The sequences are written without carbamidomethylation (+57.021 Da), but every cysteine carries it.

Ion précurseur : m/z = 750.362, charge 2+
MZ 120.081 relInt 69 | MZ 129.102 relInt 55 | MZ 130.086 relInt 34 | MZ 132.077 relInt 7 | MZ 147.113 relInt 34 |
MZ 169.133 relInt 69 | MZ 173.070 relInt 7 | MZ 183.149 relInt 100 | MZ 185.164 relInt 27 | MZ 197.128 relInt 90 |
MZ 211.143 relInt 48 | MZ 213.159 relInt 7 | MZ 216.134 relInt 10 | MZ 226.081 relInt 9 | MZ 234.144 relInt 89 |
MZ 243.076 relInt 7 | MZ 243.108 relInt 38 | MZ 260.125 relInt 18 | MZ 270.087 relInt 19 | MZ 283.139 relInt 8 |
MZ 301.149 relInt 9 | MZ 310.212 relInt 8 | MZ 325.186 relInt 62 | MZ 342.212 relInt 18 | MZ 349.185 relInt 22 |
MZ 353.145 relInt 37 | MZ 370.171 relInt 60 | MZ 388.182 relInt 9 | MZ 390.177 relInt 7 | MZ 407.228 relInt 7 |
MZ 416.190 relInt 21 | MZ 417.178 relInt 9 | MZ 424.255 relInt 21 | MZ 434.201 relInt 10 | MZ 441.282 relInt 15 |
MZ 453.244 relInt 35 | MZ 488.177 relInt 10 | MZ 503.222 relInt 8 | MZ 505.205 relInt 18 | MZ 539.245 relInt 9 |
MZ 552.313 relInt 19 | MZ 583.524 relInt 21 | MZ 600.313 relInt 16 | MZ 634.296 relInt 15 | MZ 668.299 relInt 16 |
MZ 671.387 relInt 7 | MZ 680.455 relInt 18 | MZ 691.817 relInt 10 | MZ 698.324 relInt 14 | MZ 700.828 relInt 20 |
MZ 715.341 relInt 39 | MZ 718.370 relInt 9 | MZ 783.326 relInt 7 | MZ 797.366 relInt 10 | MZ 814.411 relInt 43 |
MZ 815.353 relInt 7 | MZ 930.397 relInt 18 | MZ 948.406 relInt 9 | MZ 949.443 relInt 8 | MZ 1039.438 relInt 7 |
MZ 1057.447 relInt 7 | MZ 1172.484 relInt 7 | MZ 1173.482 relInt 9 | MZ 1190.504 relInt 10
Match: VPLNQFDFSW(+31.99)SK
Estimated probability: 0.90
Calculated mass: 1498.7092 Da; Intensity explained: 69%; Backbone bonds with an ion: 9 of 11; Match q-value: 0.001; Protein: ATP-dependent RNA helicase DDX18 (Ddx18, Q8K363); Protein's organism: Mus musculus; Neutral mass: 1498.709 Da; Order not shown by the fragments: F6-D7, S9-W10
Fragment assignments: 147.113 -> y1, 234.144 -> y2, 539.245 -> y4, 948.406 -> y7, 1190.504 -> y9, 700.828 -> y11²⁺, 197.128 -> b2, 310.212 -> b3, 424.255 -> b4, 552.313 -> b5, 814.411 -> b7, 129.102 -> y1-H2O, 130.086 -> y1-NH3, 216.134 -> y2-H2O, 434.201 -> y3-H2O, 668.299 -> y5-H2O, 783.326 -> y6-H2O, 930.397 -> y7-H2O, 1173.482 -> y9-NH3, 691.817 -> y11-H2O²⁺, 407.228 -> b4-NH3, 169.133 -> a2, 183.149 -> int. PL-CO, 211.143 -> int. PL, 243.108 -> int. NQ, 325.186 -> int. PLN, 390.177 -> int. NQF, 453.244 -> int. PLNQ, 505.205 -> int. NQFD, 600.313 -> int. PLNQF, 715.341 -> int. PLNQFD, 120.081 -> imm F

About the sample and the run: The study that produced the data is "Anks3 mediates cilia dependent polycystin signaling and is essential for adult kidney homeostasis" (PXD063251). The origin of the sample is Mus musculus. The study asks how Anks3 mediates cilia-dependent polycystin signaling in the kidney. Anks3 was immunoprecipitated from primary kidney cell cultures of an inducible Pkd1 conditional mouse line, with (Pkd1 knockout) or without (wild type) in vitro doxycycline induction, three mice each. The Anks3 interactors and phosphorylation changes were compared by label-free proteomics. Conditions of this sample: strain: Pkd1 flox/flox; Pax8rtTA; TetOCre; material: primary kidney cell culture; extract: anti-Anks3 immunoprecipitate, 75 kDa gel band. The peptides come from proteins digested with trypsin. The instrument used was Q Exactive Plus.